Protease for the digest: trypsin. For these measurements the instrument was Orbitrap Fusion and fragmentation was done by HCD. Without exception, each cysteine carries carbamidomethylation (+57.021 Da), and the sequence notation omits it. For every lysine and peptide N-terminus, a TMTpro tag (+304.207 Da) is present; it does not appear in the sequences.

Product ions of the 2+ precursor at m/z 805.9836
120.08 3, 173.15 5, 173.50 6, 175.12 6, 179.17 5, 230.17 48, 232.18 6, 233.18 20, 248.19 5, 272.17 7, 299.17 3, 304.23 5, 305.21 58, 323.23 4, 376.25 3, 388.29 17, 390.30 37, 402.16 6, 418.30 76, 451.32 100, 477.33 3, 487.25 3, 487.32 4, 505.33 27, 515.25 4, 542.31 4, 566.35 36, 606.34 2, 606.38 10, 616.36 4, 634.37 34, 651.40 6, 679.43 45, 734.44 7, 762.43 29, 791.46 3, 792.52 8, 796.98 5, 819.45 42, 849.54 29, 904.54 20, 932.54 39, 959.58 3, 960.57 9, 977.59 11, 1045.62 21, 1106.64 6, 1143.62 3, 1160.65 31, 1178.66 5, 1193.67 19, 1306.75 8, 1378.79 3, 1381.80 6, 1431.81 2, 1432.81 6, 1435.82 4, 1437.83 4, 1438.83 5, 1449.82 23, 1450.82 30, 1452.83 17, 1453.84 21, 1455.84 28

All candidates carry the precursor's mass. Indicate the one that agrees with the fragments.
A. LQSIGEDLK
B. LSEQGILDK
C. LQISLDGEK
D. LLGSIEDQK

The peptide is LSEQGILDK (B). The counts of b and y ions that match are 6 for A, 16 for B, 4 for C and 4 for D.

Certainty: 99%
Matched peaks: 451.32 [y1 +K], 566.35 [y2 +D], 679.43 [y3 +L], 792.52 [y4 +I], 849.54 [y5 +G], 977.59 [y6 +Q], 1106.64 [y7 +E], 1193.67 [y8 +S], 418.30 [b1 +L], 505.33 [b2 +S], 634.37 [b3 +E], 762.43 [b4 +Q], 819.45 [b5 +G], 932.54 [b6 +I], 1045.62 [b7 +L], 1160.65 [b8 +D], 959.58 [y6-H2O], 960.57 [y6-NH3], 487.32 [b2-H2O], 616.36 [b3-H2O], 1143.62 [b8-NH3], 390.30 [a1], 477.33 [a2], 606.38 [a3], 734.44 [a4], 791.46 [a5], 904.54 [a6], 796.98 [p-H2O²⁺], 299.17 [QGI internal], 402.16 [SEQG internal], 305.21 [intact tag]